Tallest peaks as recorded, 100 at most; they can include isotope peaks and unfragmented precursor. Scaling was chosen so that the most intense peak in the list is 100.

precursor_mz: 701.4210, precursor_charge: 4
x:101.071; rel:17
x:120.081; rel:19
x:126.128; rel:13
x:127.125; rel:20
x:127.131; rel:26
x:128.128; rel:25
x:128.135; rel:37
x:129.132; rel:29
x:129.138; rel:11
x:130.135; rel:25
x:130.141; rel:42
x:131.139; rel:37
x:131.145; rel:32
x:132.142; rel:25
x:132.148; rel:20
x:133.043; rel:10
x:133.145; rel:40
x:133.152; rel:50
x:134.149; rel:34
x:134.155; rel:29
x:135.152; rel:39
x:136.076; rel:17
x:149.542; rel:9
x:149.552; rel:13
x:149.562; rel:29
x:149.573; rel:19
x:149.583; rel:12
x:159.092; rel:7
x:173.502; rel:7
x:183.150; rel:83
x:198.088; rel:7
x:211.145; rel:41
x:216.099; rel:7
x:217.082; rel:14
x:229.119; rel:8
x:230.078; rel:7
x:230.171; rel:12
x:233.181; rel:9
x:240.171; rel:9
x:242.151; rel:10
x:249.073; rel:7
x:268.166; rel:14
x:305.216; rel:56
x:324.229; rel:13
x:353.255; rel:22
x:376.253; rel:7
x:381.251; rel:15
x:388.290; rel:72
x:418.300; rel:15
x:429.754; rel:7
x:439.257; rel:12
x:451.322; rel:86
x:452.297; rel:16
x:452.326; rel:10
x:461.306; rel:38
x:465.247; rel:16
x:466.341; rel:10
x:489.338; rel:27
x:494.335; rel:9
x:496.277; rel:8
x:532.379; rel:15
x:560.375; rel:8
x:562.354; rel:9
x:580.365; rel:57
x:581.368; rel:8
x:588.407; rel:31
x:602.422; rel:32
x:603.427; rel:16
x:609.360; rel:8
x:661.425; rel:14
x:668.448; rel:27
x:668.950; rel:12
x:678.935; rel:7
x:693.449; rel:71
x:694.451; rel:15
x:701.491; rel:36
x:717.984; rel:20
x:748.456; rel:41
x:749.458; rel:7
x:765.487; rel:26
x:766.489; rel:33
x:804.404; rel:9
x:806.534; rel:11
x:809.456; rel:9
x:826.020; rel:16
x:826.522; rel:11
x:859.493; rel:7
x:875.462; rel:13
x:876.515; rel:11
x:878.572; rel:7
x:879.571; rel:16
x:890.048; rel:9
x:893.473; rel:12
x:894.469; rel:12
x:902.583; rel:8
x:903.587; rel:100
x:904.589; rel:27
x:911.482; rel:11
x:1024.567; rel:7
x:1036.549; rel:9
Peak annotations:
451.322: y1 +K[+304.2071]
580.365: y2 +E
693.449: y3 +L
806.534: y4 +I
903.587: y5 +P
452.297: y5++
668.448: y6++ +K[+304.2071]
717.984: y7++ +V
826.020: y9++ +SE
890.048: y10++ +Q
268.166: b3 +IGP
381.251: b4 +I
494.335: b5 +L
609.360: b6 +D
911.482: b9 +NST
1024.567: b10 +L
562.354: y2-H2O
893.473: b9-H2O
240.171: a3
353.255: a4
466.341: a5
581.368: a6
324.229: internal PIL
439.257: internal PILD
661.425: internal EVK[+304.2071]
748.456: internal SEVK[+304.2071]
101.071: Imm-Q
305.216: intact tag
126.128: reporter
127.125: reporter
127.131: reporter
128.128: reporter
128.135: reporter
129.132: reporter
129.138: reporter
130.135: reporter
130.141: reporter
131.139: reporter
131.145: reporter
132.142: reporter
132.148: reporter
133.145: reporter
133.152: reporter
134.149: reporter
134.155: reporter
135.152: reporter
452.326: y1 isotope
668.950: y6++ isotope
694.451: y3 isotope
749.458: internal SEVK[+304.2071] isotope
826.522: y9++ isotope
894.469: b9-H2O isotope
904.589: y5 isotope
Rank 1: IGPILDNSTLQSEVK[+304.2071]PILEK[+304.2071]
Confidence: very high, 99%
PTMs: a TMTpro tag on K15 and a TMTpro tag on K20 | Chemical formula: C114[13C]14H218N26[15N]4O38 | Precursor mass error: +5.3 ppm | Bond coverage: 14 of 19 | Organism: Mus musculus

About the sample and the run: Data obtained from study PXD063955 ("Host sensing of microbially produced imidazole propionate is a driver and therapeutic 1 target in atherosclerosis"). Source species: Mus musculus. Proteolysis: trypsin. Fragmentation by HCD; spectra measured on Orbitrap Fusion.